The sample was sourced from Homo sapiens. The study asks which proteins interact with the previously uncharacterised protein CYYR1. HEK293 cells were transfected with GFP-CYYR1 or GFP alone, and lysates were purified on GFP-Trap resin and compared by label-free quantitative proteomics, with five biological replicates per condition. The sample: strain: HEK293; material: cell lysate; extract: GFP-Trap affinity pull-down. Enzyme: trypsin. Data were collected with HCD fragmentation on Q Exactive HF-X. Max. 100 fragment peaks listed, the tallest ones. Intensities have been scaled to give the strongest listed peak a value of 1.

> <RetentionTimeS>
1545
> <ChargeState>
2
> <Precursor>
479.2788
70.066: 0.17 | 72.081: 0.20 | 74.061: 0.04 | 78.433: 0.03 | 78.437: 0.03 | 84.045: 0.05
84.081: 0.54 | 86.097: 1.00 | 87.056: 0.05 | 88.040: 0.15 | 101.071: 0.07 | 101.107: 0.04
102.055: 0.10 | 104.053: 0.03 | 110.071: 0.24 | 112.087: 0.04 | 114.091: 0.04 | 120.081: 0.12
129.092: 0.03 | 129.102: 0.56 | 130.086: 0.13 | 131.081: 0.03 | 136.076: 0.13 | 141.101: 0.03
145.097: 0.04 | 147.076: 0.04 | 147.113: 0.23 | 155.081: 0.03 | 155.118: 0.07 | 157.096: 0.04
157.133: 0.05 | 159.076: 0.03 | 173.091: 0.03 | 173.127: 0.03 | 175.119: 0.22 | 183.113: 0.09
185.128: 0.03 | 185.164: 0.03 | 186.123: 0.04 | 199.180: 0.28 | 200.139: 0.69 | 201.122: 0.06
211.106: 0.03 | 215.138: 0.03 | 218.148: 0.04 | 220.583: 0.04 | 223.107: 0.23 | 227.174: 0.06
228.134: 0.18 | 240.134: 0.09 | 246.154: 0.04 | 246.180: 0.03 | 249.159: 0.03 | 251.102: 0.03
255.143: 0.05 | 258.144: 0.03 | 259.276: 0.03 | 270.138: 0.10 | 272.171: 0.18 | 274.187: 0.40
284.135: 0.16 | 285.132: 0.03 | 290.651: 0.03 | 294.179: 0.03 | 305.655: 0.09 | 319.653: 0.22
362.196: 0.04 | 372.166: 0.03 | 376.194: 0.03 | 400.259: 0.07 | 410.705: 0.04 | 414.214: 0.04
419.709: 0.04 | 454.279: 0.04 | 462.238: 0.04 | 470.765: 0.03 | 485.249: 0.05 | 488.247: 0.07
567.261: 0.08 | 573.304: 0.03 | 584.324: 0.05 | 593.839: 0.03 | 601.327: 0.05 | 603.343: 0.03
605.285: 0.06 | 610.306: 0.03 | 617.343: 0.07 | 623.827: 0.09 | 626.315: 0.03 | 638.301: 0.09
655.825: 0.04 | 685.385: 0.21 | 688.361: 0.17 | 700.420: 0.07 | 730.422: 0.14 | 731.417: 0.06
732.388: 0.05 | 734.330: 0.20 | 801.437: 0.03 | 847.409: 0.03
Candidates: {"NIIYHAVK": "very high"}
Chemical formula: C45H72N12O11 | Precursor error: -1.4 ppm | Backbone bonds with an ion: 5 of 7 | Measured neutral mass: 956.543 Da | Stretches of unproven order: N1-I2, H5-A6
Marked peaks:
72.08  imm(V)
84.08  imm(K-NH3)
86.10  imm(L/I)
87.06  a1
101.11  imm(K)
110.07  imm(H)
129.10  y1-H2O
130.09  y1-NH3
136.08  imm(Y)
147.11  y1
200.14  a2
211.11  b2-NH3
228.13  b2
246.18  y2
372.17  int YHA
414.21  int IYH
454.28  y4
470.77  p-NH3^2+
485.25  int IYHA
617.34  y5
730.42  y6